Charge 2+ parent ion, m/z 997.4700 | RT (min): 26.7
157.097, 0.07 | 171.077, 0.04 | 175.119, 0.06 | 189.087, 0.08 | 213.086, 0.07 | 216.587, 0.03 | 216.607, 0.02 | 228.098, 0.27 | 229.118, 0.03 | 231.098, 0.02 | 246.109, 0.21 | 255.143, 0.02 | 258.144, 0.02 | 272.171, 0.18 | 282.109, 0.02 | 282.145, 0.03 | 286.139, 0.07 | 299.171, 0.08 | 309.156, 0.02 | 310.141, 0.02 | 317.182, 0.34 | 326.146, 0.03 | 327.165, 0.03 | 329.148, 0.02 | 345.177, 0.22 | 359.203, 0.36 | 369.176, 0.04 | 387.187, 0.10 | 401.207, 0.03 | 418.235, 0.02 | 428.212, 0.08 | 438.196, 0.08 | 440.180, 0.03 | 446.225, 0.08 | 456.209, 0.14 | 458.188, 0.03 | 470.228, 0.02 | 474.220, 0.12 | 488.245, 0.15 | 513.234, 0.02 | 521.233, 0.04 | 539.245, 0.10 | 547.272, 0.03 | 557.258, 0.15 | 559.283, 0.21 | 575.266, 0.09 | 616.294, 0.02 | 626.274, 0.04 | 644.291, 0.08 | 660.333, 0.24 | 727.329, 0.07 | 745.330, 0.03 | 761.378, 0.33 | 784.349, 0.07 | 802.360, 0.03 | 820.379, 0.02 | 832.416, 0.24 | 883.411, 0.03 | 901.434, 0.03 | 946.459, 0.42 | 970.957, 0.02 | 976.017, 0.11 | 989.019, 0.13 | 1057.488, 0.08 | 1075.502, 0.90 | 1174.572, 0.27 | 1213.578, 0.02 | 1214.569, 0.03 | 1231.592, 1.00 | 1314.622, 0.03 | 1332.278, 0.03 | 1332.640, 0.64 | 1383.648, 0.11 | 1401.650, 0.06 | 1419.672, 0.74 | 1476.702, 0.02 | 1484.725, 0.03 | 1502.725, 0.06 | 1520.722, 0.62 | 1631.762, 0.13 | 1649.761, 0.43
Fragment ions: 157.097 int GV, 171.077 b2-H2O, 175.119 y1, 189.087 b2, 213.086 int ET-H2O, 228.098 b3-H2O, 229.118 int VE, 231.098 int ET, 246.109 b3, 255.143 y2-NH3, 258.144 int TGV, 272.171 y2, 286.139 int GVE, 317.182 a4, 327.165 b4-H2O, 345.177 b4, 359.203 y3, 387.187 int TGVE, 446.225 a5, 456.209 b5-H2O, 474.220 b5, 488.245 y4, 547.272 a6, 557.258 b6-H2O, 559.283 y5, 575.266 b6, 616.294 y12++, 644.291 b7-H2O, 660.333 y6, 745.330 b8-H2O, 761.378 y7, 802.360 b9-H2O, 832.416 y8, 901.434 b10-H2O, 946.459 y9, 1057.488 y10-H2O, 1075.502 y10, 1174.572 y11, 1213.578 y12-H2O, 1214.569 y12-NH3, 1231.592 y12, 1314.622 y13-H2O, 1332.640 y13, 1401.650 y14-H2O, 1419.672 y14, 1520.722 y15, 1631.762 y16-H2O, 1649.761 y16
Top candidate: STGVETSTGVENATTAESPR
Certainty: 0.99
Monoisotopic mass: 1992.9236 Da; Explained intensity: 87%; Source protein: Hydrolase (FRAAL6021, Q0RD29); Species: Frankia alni; Order not shown by the fragments: S1-T2

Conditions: The specimen is from Frankia alni ACN14a. Proteins briefly run into SDS-PAGE, excised as a single band, trypsin-digested; peptides analysed by nanoLC-MS/MS on a Q Exactive HF. The sample: strain: ACN14a. Digest: trypsin.